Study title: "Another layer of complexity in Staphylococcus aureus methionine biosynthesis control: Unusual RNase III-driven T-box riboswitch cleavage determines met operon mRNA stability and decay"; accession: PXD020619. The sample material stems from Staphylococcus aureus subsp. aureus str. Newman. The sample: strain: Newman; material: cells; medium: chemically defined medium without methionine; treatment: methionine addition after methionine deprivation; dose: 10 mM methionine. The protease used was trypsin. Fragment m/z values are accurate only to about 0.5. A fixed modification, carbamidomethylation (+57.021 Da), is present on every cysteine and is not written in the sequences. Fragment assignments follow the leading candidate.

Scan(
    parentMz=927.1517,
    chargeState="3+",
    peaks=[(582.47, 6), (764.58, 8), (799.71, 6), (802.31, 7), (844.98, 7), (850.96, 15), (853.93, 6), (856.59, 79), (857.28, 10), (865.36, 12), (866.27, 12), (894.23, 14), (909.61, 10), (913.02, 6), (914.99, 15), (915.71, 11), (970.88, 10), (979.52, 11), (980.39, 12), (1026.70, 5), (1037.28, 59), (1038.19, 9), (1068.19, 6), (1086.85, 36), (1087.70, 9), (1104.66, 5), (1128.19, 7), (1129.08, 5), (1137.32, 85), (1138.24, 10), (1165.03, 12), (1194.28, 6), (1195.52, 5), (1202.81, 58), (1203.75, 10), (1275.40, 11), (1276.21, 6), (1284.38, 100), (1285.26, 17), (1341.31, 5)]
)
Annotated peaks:
582.47 y10++
764.58 y13++
802.31 y21+++
856.59 y22+++ or y15-H2O++
865.36 y15++
894.23 y23+++
914.99 y16++
979.52 y17++
1026.70 y9
1037.28 y18++
1086.85 y19++
1128.19 y20-H2O++
1137.32 y20++
1202.81 y21++
1275.40 y22-H2O++
1284.38 y22++
ID: VLYMTVDEVSDEK[Label:13C(6)15N(2)]VHNIITTLSEK[Label:13C(6)15N(2)] (prob. 0.99)
Modified residues: a heavy SILAC label on K13 and a heavy SILAC label on K24
Monoisotopic mass: 2778.4332 Da
Mass error: +0.0 ppm
Bond coverage: 12 of 23
Protein's organism: Staphylococcus aureus
Precursor neutral mass: 2778.433 Da